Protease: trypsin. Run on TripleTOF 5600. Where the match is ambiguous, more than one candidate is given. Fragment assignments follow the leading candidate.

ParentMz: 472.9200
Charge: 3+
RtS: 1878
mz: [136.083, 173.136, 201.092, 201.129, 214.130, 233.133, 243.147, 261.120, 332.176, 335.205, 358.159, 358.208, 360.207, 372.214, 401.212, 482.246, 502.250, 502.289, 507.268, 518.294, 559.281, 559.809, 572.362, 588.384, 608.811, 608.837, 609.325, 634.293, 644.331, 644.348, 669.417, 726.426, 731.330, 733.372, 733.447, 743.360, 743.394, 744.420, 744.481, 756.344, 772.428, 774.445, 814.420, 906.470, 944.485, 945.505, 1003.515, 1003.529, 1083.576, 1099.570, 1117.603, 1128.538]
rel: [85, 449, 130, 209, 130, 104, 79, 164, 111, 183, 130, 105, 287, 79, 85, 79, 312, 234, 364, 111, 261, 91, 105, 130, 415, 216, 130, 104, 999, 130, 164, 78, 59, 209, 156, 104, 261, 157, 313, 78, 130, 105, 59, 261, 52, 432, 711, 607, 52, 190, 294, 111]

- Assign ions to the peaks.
  360.21 (y3) | 507.27 (y4) | 644.33 (y5) | 743.39 (y6) | 372.21 (y6++) | 906.47 (y7) | 1003.52 (y8) | 502.25 (y8++) | 559.28 (y9++) | 608.81 (y10++) | 201.13 (b2)

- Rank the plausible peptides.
    TVVNPYVHFGQR (firm)

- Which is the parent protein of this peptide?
  Glycosyltransferase STELLO1 (LOC103630318, A0A1D6M369, Zea mays), residues 251 to 262 (other genes whose proteins hold it: 1).

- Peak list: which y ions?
  y3, y4, y5, y6, y7, y8, y9 and y10.

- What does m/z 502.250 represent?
  m/z: 502.250 | Ion: y8++ | Description: the last 8 residues (PYVHFGQR), charge 2+